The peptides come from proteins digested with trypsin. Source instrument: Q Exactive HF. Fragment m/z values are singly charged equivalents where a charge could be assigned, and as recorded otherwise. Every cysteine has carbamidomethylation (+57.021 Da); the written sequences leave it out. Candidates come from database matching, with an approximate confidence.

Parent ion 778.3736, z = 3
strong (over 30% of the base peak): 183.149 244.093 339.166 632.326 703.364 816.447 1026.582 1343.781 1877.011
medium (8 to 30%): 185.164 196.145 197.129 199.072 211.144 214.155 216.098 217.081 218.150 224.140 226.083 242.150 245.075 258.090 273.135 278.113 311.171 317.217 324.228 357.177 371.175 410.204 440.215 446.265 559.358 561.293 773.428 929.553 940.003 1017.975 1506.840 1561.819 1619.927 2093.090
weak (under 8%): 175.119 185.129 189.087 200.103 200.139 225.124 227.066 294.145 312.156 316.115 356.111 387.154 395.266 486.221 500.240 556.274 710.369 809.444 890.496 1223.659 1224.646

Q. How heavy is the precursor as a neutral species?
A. Using (m/z − 1.00728) × 3, the mass is 2332.099 Da.

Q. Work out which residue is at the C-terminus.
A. The residue is lysine (K).

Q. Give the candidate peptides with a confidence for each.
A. ENLAQEDEYNTPILAADEVAK
Confidence: 0.99

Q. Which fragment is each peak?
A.
183.15,int(PI-CO)
185.13,int(LA)
200.10,int(AQ)
200.14,y(2)-H2O
211.14,int(PI)
216.10,a(2)
217.08,int(ED-CO)
218.15,y(2)
226.08,b(2)-H2O
227.07,b(2)-NH3
244.09,b(2)
245.08,int(ED)
278.11,int(YN)
316.12,int(ADE)
317.22,y(3)
324.23,int(PIL)
339.17,b(3)-H2O
357.18,b(3)
387.15,int(AADE)
395.27,int(PILA)
410.20,b(4)-H2O
446.27,y(4)
556.27,b(5)
561.29,y(5)
632.33,y(6)
703.36,y(7)
816.45,y(8)
1026.58,y(10)
1223.66,y(12)-H2O
1224.65,y(12)-NH3

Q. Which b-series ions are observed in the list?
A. b2, b3 and b5.

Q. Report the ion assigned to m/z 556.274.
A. Ion: b(5). m/z: 556.274. Corresponds to the first 5 residues (ENLAQ), charge 1+.

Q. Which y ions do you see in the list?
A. y2, y3, y4, y5, y6, y7, y8 and y10.

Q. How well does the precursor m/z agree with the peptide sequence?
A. The m/z calculates to 778.3763, so the error is -3.5 ppm.